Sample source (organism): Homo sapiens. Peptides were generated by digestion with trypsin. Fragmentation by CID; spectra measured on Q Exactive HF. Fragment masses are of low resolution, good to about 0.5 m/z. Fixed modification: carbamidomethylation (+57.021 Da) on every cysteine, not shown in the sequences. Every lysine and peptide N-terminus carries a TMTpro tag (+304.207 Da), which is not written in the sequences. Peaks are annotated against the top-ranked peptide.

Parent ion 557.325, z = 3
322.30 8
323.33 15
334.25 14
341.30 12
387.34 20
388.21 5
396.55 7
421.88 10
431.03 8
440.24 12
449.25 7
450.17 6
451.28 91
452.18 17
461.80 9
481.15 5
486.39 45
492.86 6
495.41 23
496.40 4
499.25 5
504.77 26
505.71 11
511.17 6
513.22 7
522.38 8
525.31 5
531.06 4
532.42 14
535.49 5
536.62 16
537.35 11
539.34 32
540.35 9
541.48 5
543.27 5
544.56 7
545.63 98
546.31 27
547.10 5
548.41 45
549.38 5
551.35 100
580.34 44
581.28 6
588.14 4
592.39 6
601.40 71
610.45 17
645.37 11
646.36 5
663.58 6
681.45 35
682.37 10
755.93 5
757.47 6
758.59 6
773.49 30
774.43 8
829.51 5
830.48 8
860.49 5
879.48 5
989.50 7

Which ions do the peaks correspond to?
y1 451.28; y2 580.34; y3 681.45; y3 2+ 341.30; y5 2+ 449.25; y6 2+ 513.22; b2 532.42; b3 645.37; b3 2+ 323.33; b4 773.49; b4 2+ 387.34; b5 860.49; b6 989.50; b6 2+ 495.41; b7 2+ 545.63; b8 2+ 610.45; y5-H2O 879.48; y5-H2O 2+ 440.24; b5-H2O 2+ 421.88; b6-H2O 2+ 486.39; b8-H2O 2+ 601.40; p-H2O 3+ 551.35; y1 isotope 452.18; y2 isotope 581.28; b3 isotope 646.36; y3 isotope 682.37; b4 isotope 774.43

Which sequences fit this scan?
NILQSETEK, firm, 99%

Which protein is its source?
Disks large-associated protein 5 (DLGAP5, Q15398), residues 435 to 443.